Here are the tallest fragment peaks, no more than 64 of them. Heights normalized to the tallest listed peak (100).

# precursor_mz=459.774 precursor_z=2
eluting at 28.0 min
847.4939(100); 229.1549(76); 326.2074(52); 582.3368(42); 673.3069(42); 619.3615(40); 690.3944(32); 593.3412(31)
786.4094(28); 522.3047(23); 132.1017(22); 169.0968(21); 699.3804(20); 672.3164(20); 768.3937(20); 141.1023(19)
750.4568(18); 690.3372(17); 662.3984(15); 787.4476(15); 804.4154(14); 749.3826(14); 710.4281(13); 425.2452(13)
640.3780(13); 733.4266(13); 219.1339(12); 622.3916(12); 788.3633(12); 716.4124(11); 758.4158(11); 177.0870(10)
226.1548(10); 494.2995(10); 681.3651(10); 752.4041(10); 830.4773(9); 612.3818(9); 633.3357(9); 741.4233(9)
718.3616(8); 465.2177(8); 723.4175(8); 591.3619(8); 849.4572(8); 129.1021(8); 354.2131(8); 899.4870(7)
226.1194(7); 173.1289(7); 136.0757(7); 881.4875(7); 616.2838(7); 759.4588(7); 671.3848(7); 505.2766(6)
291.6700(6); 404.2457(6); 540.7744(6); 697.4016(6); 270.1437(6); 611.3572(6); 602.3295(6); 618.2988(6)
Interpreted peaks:
| m/z | ion |
|---|---|
| 132.1017 | y1 |
| 229.1549 | y2 |
| 326.2074 | y3 |
| 494.2995 | y5 |
| 622.3916 | y6 |
| 750.4568 | y7 |
| 847.4939 | y8 |
| 169.0968 | b2 |
| 425.2452 | b4 |
| 522.3047 | b5 |
| 593.3412 | b6 |
| 690.3944 | b7 |
| 787.4476 | b8 |
| 733.4266 | y7-NH3 |
| 830.4773 | y8-NH3 |
| 505.2766 | b5-NH3 |
| 141.1023 | a2 |
| 662.3984 | a7 |
| 226.1194 | internal PQ |
| 226.1548 | internal KP |
| 354.2131 | internal PQK |
| 619.3615 | internal PQKPAP |
Sequence: APQKPAPPL
ID confidence: 0.99
Other contenders: none in contention
Share of listed intensity explained: 53%
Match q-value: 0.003
Measured neutral mass: 917.533 Da
Order not fixed by the main ion series: none

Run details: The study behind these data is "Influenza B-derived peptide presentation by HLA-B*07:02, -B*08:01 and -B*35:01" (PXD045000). Species of origin: Homo sapiens. Recorded for this sample: strain: C1R.B*07:02; material: B-lymphoblastoid cells; genotype: transfected with HLA-B*07:02; treatment: uninfected; extract: HLA class I peptides immunopurified with W6/32 antibody; fraction: pool 9. The analysis was done without digesting the sample with a protease. The mass spectrometer used for acquisition was Q Exactive.